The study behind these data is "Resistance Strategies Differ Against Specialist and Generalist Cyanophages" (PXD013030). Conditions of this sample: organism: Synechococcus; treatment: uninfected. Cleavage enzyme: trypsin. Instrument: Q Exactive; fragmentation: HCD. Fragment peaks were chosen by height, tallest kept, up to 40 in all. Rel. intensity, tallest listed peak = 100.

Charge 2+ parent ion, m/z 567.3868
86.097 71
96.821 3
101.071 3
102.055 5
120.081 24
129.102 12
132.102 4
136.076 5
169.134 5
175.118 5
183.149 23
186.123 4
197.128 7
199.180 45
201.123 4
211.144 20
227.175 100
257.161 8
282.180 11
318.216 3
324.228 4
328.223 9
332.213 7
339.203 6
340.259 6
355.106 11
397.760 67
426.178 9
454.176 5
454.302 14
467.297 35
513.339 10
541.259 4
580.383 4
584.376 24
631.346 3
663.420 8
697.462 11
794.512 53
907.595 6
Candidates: {"LLLPLAGKPVI": "very high"}
Calculated monoisotopic mass: 1132.7584 Da
Precursor mass error: +0.6 ppm
Explained intensity: 83%
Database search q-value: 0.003
Cleavage: one end was not made by the enzyme
Ions assigned: 86.097 = L/I immonium | 132.102 = y1 | 169.134 = internal-PV-CO | 183.149 = internal-LP-CO | 186.123 = internal-GK | 197.128 = internal-PV | 199.180 = a2 | 211.144 = internal-LP | 227.175 = b2 | 257.161 = internal-AGK | 282.180 = internal-PLA | 324.228 = internal-LLP | 328.223 = y3 | 339.203 = internal-PLAG | 340.259 = b3 | 397.760 = y8++ | 454.302 = y9++ | 467.297 = internal-PLAGK | 513.339 = y5 | 584.376 = y6 | 697.462 = y7 | 794.512 = y8 | 907.595 = y9